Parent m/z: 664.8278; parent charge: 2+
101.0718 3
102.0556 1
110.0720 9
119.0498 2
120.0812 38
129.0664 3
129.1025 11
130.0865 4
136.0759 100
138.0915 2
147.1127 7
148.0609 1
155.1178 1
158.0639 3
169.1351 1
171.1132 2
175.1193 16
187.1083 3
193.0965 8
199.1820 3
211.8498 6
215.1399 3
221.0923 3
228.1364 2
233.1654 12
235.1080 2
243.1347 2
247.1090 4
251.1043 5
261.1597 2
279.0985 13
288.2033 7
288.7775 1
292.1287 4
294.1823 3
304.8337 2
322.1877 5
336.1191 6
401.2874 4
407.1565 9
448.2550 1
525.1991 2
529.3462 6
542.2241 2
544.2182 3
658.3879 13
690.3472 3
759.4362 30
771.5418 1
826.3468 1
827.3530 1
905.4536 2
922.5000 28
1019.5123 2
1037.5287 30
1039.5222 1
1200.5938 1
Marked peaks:
- y1 +R, 175.1193
- y2 +I, 288.2033
- y3 +L, 401.2874
- y4 +Q, 529.3462
- y5 +E, 658.3879
- y6 +T, 759.4362
- y7 +Y, 922.5000
- y8 +D, 1037.5287
- y9 +Y, 1200.5938
- b2 +AG, 129.0664
- b3 +Y, 292.1287
- b4 +D, 407.1565
- y8-H2O, 1019.5123
- a2, 101.0718
- internal GY-CO, 193.0965
- internal GY, 221.0923
- internal YD-CO, 251.1043
- internal YD, 279.0985
- internal GYD, 336.1191
- immonium E, 102.0556
- immonium Y, 136.0759
Likeliest peptide: AGYDYTEQLIR (0.99)
Mods: none
Theoretical neutral mass: 1327.6408 Da
Mass error: +0.2 ppm
Explained intensity: 66%
Backbone bonds with an ion: 9 of 10
From protein: Intracellular iron chaperone frataxin (fra, Q797E6)
Residues: 81-91

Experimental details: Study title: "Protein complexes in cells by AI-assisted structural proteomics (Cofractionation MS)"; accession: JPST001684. Sample: Bacillus subtilis subsp. subtilis str. 168. Proteolytic enzyme: trypsin. Source instrument: Q Exactive.